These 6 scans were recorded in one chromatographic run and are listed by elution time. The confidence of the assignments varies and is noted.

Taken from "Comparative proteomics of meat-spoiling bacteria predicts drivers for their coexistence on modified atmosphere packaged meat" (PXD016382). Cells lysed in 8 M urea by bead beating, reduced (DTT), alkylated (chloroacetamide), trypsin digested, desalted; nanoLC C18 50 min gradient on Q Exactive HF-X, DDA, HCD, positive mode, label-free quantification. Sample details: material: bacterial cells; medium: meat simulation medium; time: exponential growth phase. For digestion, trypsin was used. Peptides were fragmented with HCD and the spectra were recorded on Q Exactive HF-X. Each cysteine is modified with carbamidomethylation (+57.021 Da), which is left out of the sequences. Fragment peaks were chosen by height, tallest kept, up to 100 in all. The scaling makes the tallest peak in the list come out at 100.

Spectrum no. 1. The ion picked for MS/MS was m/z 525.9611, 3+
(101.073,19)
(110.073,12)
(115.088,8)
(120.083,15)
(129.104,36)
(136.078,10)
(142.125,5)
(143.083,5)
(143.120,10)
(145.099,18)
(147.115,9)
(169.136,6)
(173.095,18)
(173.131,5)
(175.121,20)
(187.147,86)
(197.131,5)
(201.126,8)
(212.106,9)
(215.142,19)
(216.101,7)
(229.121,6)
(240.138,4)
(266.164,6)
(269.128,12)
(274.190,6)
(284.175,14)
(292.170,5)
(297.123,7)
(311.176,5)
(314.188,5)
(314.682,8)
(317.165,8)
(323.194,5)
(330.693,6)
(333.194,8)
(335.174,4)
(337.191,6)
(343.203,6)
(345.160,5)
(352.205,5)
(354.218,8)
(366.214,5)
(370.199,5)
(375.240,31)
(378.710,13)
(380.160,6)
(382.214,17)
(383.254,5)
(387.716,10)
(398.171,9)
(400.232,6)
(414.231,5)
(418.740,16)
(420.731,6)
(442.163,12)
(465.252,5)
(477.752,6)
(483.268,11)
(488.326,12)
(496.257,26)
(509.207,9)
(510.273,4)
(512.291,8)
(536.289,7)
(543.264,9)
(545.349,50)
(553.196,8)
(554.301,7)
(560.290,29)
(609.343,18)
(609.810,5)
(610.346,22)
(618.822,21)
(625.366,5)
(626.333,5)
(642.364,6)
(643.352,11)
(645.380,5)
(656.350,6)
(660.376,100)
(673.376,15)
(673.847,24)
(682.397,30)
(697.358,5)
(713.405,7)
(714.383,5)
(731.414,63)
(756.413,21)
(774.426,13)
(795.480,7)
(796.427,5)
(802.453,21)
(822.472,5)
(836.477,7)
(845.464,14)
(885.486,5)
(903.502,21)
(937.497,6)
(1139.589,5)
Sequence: KYPNGITAAN(deam)GLTVR (prob. 0.99)
Precursor mass error: +12.6 ppm; Neutral mass: 1574.861 Da
Annotated peaks: y(6) at 660.376, internal-IT-CO at 187.147, y(7) at 731.414, y(5) at 545.349, y(3) at 375.240, b(5) at 560.290, y(9) at 903.502, y(8) at 802.453, b(7)-H2O at 756.413, y(1) at 175.121, internal-IT at 215.142, internal-TA-CO at 145.099, internal-TA at 173.095, internal-PNGI at 382.214, b(6) at 673.376, b(8) at 845.464, b(7) at 774.426, b(7)-H2O 2+ at 378.710, y(4) at 488.326, internal-PNG at 269.128, y(6)-NH3 at 643.352, b(7) 2+ at 387.716, immonium Y at 136.078, internal-PN at 212.106, b(5)-NH3 at 543.264, internal-AA-CO at 115.088, internal-TV at 201.126, y(7)-H2O at 713.405, internal-PNGITA at 554.301, y(6)-H2O at 642.364, b(6) 2+ at 337.191, y(2) at 274.190, internal-GITA at 343.203, b(6)-NH3 at 656.350, y(6) 2+ at 330.693, b(2) at 292.170, y(7)-NH3 at 714.383, internal-IT-H2O at 197.131, y(7) 2+ at 366.214, a(6) at 645.380, b(8)-H2O 2+ at 414.231, internal-TV-CO at 173.131, internal-AA at 143.083, y(9)-H2O at 885.486

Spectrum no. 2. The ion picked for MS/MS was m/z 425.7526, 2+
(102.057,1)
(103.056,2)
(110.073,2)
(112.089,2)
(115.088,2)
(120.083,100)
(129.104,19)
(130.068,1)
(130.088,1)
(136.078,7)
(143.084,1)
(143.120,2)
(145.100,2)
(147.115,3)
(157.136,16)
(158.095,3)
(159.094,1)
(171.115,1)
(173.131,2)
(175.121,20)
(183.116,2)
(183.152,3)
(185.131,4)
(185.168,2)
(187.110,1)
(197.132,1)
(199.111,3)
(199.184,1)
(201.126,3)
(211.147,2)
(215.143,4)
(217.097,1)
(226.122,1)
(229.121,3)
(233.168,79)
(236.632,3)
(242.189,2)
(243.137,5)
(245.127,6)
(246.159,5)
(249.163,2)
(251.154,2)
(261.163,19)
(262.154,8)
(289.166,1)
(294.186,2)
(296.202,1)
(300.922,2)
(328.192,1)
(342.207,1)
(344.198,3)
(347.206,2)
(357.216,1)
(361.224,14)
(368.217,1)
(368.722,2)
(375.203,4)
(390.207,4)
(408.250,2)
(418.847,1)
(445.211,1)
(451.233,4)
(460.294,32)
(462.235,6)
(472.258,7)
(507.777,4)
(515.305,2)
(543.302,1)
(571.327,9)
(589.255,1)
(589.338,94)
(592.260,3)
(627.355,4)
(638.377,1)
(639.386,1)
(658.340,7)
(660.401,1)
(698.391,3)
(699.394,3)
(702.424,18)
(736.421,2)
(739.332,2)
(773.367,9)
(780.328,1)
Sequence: FLEVVSR as its M+1 isotope (prob. 0.99)
Source protein: YicC/YloC family endoribonuclease (RAK27_17130, A0AAW9K3I7); Residues: 30-36; Taxon: Carnobacterium maltaromaticum; Neutral mass: 849.491 Da (M+1 peak)
Annotated peaks: immonium F at 120.083, y(5) at 589.338, a(2) at 233.168, y(4) at 460.294, y(1) at 175.121, b(2) at 261.163, y(6) at 702.424, y(3) at 361.224, y(5)-H2O at 571.327, y(2) at 262.154, y(2)-NH3 at 245.127, internal-LE at 243.137, b(3) at 390.207, internal-LE-CO at 215.143, y(1)-NH3 at 158.095, y(3)-NH3 at 344.198, internal-EV at 229.121, internal-EV-CO at 201.126, immonium R-NH3 at 112.089, internal-EVV at 328.192, immonium E at 102.057, internal-LEV at 342.207, internal-VS at 187.110

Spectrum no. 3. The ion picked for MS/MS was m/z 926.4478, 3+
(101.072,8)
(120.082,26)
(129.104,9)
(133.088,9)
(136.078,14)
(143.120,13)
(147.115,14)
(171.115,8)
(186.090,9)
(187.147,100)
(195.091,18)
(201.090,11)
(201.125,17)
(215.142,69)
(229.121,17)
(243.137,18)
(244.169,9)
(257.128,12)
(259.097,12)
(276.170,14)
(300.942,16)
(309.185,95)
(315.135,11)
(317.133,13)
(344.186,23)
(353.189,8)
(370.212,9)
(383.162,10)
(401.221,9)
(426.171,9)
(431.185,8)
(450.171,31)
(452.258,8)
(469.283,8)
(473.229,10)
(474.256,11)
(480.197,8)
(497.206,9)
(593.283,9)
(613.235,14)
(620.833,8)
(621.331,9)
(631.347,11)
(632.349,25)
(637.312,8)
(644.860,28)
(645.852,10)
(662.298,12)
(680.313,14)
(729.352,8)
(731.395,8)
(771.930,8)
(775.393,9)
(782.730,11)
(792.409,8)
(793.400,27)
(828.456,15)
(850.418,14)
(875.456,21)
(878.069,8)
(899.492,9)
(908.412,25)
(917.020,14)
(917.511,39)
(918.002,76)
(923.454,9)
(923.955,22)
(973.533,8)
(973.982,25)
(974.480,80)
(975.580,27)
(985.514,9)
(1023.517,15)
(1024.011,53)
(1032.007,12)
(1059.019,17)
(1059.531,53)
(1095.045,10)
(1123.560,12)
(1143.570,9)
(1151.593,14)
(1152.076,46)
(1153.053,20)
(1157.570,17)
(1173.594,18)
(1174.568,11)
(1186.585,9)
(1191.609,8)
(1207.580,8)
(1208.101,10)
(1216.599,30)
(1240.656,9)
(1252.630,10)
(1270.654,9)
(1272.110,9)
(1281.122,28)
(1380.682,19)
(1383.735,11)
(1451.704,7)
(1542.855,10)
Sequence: VEDSPSVESESAMSLTDIAPKEPTEK as its M+1 isotope (prob. 0.80)
Neutral mass: 2776.322 Da (M+1 peak)
Annotated peaks: y(17) 2+ at 923.955, y(22) 2+ at 1173.594, a(2) at 201.125, b(2) at 229.121, y(7) at 828.456, y(16)-H2O 2+ at 850.418, y(1) at 147.115, y(19) 2+ at 1032.007, y(4) at 474.256, y(23)-H2O 2+ at 1208.101, y(8) at 899.492, y(1)-H2O at 129.104, y(6) at 731.395, b(4) at 431.185

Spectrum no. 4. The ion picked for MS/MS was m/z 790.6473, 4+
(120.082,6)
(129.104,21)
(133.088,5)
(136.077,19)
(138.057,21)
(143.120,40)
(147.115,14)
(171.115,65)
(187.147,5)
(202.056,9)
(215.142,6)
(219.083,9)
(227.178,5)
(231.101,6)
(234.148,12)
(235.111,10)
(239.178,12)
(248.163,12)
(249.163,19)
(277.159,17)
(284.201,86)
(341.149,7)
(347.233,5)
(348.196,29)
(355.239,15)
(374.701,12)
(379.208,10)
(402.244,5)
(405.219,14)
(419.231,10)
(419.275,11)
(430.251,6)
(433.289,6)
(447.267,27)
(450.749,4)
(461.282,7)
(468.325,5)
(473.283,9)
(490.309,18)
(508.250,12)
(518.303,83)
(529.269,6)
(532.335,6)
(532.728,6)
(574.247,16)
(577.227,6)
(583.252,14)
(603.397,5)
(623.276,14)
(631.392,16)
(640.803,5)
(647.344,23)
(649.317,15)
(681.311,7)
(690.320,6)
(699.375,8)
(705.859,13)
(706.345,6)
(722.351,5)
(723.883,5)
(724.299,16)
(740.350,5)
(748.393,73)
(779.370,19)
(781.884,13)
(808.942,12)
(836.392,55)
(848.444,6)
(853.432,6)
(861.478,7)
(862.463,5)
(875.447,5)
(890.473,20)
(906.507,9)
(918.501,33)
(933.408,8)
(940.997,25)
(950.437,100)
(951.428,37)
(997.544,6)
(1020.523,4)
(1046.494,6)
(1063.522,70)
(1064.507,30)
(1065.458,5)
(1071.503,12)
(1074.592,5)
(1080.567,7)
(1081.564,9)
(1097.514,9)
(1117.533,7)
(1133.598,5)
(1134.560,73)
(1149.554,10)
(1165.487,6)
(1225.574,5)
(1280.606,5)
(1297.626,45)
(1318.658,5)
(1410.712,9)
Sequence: AM(ox)DDKFPGGETLTYGLKEDGVGITEGNLSK as its M+1 isotope (prob. 0.99)
Source protein: BMP family protein (RAK27_06530, A0AAW9JUP6); Residues: 297-326; Taxon: Carnobacterium maltaromaticum; Neutral mass: 3158.560 Da (M+1 peak)
Annotated peaks: y(5) at 518.303, y(7) at 748.393, y(9) at 918.501, y(18) 2+ at 940.997, y(6) at 647.344, y(1)-H2O at 129.104, y(17) 2+ at 890.473, immonium Y at 136.077, b(6) at 724.299, b(11)-H2O 2+ at 574.247, b(11) 2+ at 583.252, y(1) at 147.115, y(2) at 234.148, y(16) 2+ at 808.942, b(20) 2+ at 1071.503, y(7) 2+ at 374.701, b(22) 2+ at 1149.554, b(2) at 219.083, y(8) at 861.478, y(4) at 461.282, b(13)-H2O 2+ at 681.311, internal-PGGE at 341.149, b(10) 2+ at 532.728, y(19) 2+ at 997.544, b(13) 2+ at 690.320, immonium F at 120.082, internal-KFPG at 430.251, y(3) at 347.233, y(11) at 1074.592, y(13) at 1318.658, y(14) 2+ at 723.883, y(9)-H2O 2+ at 450.749

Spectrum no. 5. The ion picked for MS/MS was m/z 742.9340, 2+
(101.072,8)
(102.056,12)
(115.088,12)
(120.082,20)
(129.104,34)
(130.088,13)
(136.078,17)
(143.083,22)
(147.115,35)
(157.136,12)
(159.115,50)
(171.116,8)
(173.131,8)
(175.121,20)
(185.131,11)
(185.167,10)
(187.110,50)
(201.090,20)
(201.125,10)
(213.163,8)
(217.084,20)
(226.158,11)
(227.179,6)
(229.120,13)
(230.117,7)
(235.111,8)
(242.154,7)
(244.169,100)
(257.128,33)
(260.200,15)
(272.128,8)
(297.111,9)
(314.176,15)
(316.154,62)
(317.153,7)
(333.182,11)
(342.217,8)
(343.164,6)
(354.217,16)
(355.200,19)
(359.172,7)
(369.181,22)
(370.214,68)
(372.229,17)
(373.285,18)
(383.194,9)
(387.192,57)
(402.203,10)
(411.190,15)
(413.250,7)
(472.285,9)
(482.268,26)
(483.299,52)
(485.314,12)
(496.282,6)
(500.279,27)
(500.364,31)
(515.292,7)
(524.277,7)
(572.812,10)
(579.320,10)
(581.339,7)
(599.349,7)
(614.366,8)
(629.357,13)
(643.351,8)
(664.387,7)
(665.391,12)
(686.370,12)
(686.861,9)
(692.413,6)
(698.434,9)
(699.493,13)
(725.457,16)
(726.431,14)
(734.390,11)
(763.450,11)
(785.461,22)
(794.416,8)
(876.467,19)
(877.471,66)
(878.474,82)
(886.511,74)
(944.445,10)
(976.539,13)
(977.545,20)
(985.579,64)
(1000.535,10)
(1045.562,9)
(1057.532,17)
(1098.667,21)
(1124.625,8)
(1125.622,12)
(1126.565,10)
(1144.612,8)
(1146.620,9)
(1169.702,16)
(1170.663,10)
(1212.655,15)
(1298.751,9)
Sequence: no reliable match
Neutral mass: 1483.853 Da

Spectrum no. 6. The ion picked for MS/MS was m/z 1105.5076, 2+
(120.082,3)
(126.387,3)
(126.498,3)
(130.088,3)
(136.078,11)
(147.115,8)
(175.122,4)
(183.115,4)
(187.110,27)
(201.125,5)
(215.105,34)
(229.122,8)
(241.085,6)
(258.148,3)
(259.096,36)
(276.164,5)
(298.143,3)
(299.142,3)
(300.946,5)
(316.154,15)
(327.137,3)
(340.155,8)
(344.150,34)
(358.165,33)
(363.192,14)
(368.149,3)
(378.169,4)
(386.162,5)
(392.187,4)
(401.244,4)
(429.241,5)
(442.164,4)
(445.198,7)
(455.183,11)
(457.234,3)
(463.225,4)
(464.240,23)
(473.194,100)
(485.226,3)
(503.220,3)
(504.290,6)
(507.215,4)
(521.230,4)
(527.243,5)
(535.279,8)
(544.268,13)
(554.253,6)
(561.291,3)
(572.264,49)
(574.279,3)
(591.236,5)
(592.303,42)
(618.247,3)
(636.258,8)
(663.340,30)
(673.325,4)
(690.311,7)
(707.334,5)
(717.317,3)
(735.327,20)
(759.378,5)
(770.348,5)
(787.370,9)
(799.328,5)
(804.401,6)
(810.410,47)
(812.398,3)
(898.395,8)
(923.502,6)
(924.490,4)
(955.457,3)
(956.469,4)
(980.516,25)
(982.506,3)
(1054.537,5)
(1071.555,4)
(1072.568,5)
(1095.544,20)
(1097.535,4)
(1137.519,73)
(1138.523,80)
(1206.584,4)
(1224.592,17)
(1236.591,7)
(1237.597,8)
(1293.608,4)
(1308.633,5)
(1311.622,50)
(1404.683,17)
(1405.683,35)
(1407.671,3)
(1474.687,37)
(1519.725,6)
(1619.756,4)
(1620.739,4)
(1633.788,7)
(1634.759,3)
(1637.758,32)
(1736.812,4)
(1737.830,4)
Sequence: DVEEVYYSEDGIFAGATSEK as its M+1 isotope (prob. 0.99)
Source protein: NAD(P)-dependent oxidoreductase (RAK27_07420, A0AAW9K541); Residues: 72-91; Taxon: Carnobacterium maltaromaticum; Neutral mass: 2209.001 Da (M+1 peak)
Annotated peaks: b(4) at 473.194, y(13) at 1311.622, b(5) at 572.264, y(8) at 810.410, y(6) at 592.303, y(14) at 1474.687, internal-EE at 259.096, b(2) at 215.105, b(3) at 344.150, internal-VEE at 358.165, y(15) at 1637.758, y(7) at 663.340, a(2) at 187.110, y(10) at 980.516, y(4) at 464.240, y(11) at 1095.544, b(6) at 735.327, y(12) at 1224.592, a(3) at 316.154, y(3) at 363.192, a(5) at 544.268, immonium Y at 136.078, b(4)-H2O at 455.183, y(5) at 535.279, b(7) at 898.395, internal-VE at 229.122, internal-VEE-H2O at 340.155, y(1) at 147.115, a(4) at 445.198, b(5)-H2O at 554.253, internal-EE-H2O at 241.085, y(9) at 923.502, internal-VE-CO at 201.125, a(6) at 707.334, y(16) iso1 at 1737.830, y(13)-H2O at 1293.608, internal-EEVY at 521.230, y(15)-H2O at 1619.756, y(15)-NH3 at 1620.739, internal-EVY at 392.187, y(12)-H2O at 1206.584, y(16) at 1736.812, internal-VEEV at 457.234, internal-YY-CO at 299.142, y(2)-H2O at 258.148, b(6)-H2O at 717.317, immonium F at 120.082, y(1)-NH3 at 130.088, internal-YY at 327.137